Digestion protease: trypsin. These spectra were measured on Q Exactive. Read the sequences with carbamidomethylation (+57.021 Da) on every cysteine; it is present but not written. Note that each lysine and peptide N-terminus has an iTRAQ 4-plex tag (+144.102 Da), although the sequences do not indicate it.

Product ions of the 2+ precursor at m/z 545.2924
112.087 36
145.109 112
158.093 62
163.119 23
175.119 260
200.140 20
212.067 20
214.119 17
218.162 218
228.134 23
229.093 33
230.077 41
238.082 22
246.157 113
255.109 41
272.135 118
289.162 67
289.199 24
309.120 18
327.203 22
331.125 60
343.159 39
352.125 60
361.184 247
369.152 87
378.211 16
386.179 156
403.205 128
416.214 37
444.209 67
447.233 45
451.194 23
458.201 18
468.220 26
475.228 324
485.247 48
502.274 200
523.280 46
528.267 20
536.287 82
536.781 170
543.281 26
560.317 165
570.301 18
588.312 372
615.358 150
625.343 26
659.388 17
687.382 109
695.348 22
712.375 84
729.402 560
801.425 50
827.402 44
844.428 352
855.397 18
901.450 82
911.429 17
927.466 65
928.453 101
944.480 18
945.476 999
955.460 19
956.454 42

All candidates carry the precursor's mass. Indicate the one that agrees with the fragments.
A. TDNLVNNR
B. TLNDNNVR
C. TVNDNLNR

Result: A, TDNLVNNR.

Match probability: 99%
Annotation: 729.402 is y6, 588.312 is b4, 844.428 is y7, 475.228 is b3, 175.119 is y1, 361.184 is b2, 218.162 is a1, 502.274 is y4, 536.781 is parent-NH3++, 560.317 is a4, 386.179 is y3-NH3, 615.358 is y5, 403.205 is y3, 272.135 is y2-NH3, 246.157 is b1, 145.109 is cleaved tag, 687.382 is b5, 712.375 is y6-NH3, 536.287 is parent-H2O++, 289.162 is y2, 158.093 is y1-NH3, 801.425 is b6, 485.247 is y4-NH3, 447.233 is a3, 827.402 is y7-NH3, 230.077 is internal DN, 343.159 is internal DNL, 112.087 is imm. R-NH3, 229.093 is internal NN, 228.134 is internal NL, 327.203 is internal NLV, 200.140 is internal NL-CO, 458.201 is b3-NH3, 570.301 is b4-H2O, 214.119 is internal VN, 659.388 is a5